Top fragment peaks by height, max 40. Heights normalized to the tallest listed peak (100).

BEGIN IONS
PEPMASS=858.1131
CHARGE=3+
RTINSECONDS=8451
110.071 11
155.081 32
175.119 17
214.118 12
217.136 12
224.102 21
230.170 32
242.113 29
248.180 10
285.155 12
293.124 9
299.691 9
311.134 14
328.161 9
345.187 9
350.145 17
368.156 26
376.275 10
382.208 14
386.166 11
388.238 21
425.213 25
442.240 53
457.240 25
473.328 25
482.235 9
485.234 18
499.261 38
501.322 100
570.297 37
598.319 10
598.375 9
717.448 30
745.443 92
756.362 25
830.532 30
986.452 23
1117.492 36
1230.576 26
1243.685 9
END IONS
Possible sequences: {"(+229.16)-TGLPFLPGSSGVIMETGEAGPP(+15.99)GR": 0.99}
Mods: a TMT 6/10/11-plex tag on the N-terminus and oxidation on P22; Theoretical neutral mass: 2571.3206 Da; Error: -1.2 ppm; Share of listed intensity explained: 77%; Backbone bonds with an ion: 14 of 23; Species: Mus musculus; Residues whose order the peaks leave open: T1-G2, L6-G11, E15-T16, G17-E18, P22-G23
Matched peaks:
* 501.322 = b3
* 745.443 = b5
* 442.240 = y4
* 499.261 = y5
* 570.297 = y6
* 1117.492 = y11
* 230.170 = intact tag
* 155.081 = int(PG)
* 717.448 = a5
* 242.113 = int(PGS)
* 1230.576 = y12
* 473.328 = a3
* 756.362 = y8
* 425.213 = y4-NH3
* 986.452 = y10
* 388.238 = b2
* 224.102 = int(PGS-H2O)
* 485.234 = int(PGSSGV)
* 175.119 = y1
* 386.166 = int(PGSSG)
* 598.375 = b4
* 1243.685 = b11
* 345.187 = y3
* 482.235 = y5-NH3
* 328.161 = y3-NH3

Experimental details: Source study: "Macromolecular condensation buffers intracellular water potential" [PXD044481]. The sample derives from Mus musculus. Recorded for this sample: material: primary lung fibroblasts; tmt channels: control, hypoosmotic, hyperosmotic, low temperature, high temperature (duplicates) mixed in one run. The enzyme used for digestion was trypsin. The fragmentation method was HCD, and the measurements were made on Q Exactive.